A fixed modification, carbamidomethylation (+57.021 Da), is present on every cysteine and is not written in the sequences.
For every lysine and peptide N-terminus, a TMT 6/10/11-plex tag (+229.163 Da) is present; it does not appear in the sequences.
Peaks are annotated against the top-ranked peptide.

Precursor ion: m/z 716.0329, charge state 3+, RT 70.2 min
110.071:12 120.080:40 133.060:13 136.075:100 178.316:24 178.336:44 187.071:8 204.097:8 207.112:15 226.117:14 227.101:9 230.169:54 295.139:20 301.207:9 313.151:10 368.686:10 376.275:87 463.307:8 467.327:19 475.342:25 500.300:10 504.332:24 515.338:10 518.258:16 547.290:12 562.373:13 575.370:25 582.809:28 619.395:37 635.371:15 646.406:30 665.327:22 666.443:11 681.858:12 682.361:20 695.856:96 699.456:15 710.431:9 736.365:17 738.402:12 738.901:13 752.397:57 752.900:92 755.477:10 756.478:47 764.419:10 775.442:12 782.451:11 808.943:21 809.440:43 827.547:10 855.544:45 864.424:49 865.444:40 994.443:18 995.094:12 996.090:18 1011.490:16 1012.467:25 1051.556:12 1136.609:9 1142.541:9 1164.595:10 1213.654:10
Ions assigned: 376.28 y1 | 504.33 y2 | 575.37 y3 | 646.41 y4 | 775.44 y5 | 518.26 b3 | 665.33 b4 | 736.37 b5 | 864.42 b6 | 1011.49 b7 | 120.08 immonium F | 230.17 cleaved tag
Sequences that fit: {"GCAFAQFMTQEAAQK": "99%"}
Mass error: +0.7 ppm
Explained intensity: 25%
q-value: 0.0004
Source protein: RNA-binding protein 28 (RBM28, Q9NW13)

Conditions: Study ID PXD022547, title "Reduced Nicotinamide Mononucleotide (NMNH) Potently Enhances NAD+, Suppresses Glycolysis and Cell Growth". Sample species: Homo sapiens. Conditions of this sample: material: cultured cells. Digestion protease: trypsin. Note that the data were acquired on Orbitrap Fusion Lumos with HCD fragmentation.